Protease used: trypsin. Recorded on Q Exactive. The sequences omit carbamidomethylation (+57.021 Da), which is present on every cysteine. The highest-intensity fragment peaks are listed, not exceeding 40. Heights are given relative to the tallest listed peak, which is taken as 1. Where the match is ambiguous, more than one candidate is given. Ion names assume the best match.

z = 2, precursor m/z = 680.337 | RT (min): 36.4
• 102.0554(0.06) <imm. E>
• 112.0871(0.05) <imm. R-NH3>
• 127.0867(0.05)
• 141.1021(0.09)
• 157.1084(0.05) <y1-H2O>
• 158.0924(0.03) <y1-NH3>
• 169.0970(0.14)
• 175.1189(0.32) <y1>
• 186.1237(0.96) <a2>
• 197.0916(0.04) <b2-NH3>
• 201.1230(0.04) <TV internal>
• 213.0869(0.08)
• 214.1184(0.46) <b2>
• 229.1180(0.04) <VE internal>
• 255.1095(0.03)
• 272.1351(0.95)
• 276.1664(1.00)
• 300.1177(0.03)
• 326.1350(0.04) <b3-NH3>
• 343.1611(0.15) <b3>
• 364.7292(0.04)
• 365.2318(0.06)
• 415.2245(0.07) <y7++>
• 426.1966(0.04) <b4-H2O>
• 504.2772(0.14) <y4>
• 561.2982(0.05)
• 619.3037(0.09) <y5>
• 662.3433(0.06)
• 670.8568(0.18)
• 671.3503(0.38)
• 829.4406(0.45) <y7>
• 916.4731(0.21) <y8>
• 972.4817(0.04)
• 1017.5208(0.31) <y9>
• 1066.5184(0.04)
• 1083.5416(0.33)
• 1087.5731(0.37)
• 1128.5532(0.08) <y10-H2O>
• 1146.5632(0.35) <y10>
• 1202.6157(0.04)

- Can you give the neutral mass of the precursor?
  Using (m/z − 1.00728) × 2, the mass is 1358.659 Da.

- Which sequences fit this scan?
  NVETSPIDTVER (prob. 90%)

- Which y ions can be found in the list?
  y1, y4, y5, y7, y8, y9 and y10.

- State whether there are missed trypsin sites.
  Zero.

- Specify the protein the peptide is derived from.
  Peptidase, M50A (S2P protease) subfamily (MXAN_2557, Q1D997), residues 206 to 217.